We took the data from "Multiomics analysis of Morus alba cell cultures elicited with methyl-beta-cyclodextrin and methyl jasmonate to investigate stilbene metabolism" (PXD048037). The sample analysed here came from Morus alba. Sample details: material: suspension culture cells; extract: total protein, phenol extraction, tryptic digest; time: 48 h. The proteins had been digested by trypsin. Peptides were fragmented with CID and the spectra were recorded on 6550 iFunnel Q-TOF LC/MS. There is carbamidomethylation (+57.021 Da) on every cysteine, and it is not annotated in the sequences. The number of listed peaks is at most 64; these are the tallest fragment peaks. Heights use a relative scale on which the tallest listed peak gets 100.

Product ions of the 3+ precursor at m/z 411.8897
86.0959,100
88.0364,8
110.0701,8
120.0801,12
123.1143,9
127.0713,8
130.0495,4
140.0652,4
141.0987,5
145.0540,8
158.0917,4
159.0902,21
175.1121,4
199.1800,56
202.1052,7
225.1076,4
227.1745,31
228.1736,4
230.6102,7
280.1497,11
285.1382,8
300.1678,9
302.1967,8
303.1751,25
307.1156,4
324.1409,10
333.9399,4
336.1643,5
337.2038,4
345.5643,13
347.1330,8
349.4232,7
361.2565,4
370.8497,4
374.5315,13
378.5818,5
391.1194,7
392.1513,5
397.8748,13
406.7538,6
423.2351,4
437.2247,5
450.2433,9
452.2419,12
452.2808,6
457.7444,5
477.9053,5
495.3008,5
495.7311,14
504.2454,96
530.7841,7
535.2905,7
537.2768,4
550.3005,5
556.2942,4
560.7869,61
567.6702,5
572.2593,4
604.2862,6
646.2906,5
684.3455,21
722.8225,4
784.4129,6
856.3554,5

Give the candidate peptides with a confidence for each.
#1 LLWHFSFGAR [99%]

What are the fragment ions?
86.0959  immonium L/I
110.0701  immonium H
120.0801  immonium F
158.0917  y1-NH3
159.0902  immonium W
199.1800  a2
227.1745  b2
300.1678  internal LW
303.1751  y3
450.2433  y4
495.7311  y8-NH3(2+)
504.2454  y8(2+)
537.2768  y5
560.7869  y9(2+)
684.3455  y6
784.4129  b6

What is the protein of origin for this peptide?
E1 ubiquitin-activating enzyme (L484_011695, W9QQR2, Morus notabilis), residues 420 to 429.

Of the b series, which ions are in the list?
b2 and b6.

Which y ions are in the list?
y3, y4, y5, y6, y8 and y9.